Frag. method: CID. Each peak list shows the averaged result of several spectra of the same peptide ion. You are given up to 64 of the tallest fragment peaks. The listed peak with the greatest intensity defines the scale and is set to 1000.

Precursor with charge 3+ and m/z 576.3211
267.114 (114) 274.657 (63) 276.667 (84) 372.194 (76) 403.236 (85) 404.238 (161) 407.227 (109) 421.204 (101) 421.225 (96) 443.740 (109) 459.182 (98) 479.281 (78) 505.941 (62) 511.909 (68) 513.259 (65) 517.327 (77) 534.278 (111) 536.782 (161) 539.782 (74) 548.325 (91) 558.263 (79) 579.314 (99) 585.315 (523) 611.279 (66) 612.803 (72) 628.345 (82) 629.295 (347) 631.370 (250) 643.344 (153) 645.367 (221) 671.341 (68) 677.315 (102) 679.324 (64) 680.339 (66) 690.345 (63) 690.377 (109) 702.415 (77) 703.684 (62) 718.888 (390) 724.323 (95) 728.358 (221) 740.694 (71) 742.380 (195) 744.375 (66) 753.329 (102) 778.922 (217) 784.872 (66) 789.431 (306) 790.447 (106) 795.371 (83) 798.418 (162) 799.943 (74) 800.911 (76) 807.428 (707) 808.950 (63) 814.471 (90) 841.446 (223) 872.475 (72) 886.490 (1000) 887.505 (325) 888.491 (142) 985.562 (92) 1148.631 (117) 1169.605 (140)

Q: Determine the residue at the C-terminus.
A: That is lysine (K).

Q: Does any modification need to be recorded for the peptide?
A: No modification to report.

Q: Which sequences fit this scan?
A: IGLGTHYVPSANLGSLK (0.99)

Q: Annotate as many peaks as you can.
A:
mz,ion
404.24,y4
517.33,y5
631.37,y6
702.42,y7
789.43,y8
886.49,y9
443.74,y9^2+
985.56,y10
1148.63,y11
643.34,y12^2+
778.92,y15^2+
807.43,y16^2+
579.31,b6
742.38,b7
841.45,b8
421.23,b8^2+
513.26,b10^2+
798.42,y16-H2O^2+
539.78,b11-H2O^2+
790.45,y8 iso1
887.51,y9 iso1

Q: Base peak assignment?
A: The identity of the m/z 886.490 peak is y9: the last 9 residues (PSANLGSLK), charge 1+.

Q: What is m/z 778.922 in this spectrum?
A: It is y15^2+ at m/z 778.922: the last 15 residues (LGTHYVPSANLGSLK), charge 2+.

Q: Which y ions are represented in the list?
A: y4, y5, y6, y7, y8, y9, y10, y11, y12, y15 and y16.